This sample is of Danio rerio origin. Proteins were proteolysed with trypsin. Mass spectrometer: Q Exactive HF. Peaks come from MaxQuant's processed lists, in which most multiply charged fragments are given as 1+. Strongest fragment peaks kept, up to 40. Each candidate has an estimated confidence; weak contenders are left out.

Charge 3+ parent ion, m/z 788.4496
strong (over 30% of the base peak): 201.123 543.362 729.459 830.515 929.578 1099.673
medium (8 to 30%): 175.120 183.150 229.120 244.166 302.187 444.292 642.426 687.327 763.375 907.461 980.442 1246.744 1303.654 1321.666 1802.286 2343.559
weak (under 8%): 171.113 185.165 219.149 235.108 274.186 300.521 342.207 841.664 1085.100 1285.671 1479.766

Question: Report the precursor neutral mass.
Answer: In daltons, 2362.327, from (m/z − 1.00728) × 3.

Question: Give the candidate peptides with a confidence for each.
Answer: VSSFATSINPLFGIVTSVVAVVR (very strong)

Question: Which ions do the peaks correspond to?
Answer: 171.113 is internal-GI, 175.120 is y1, 201.123 is internal-SI, 235.108 is internal-SF, 274.186 is y2, 444.292 is y4, 543.362 is y5, 642.426 is y6, 729.459 is y7, 830.515 is y8, 907.461 is b9, 929.578 is y9, 1099.673 is y11, 1246.744 is y12, 1303.654 is b13-H2O, 1321.666 is b13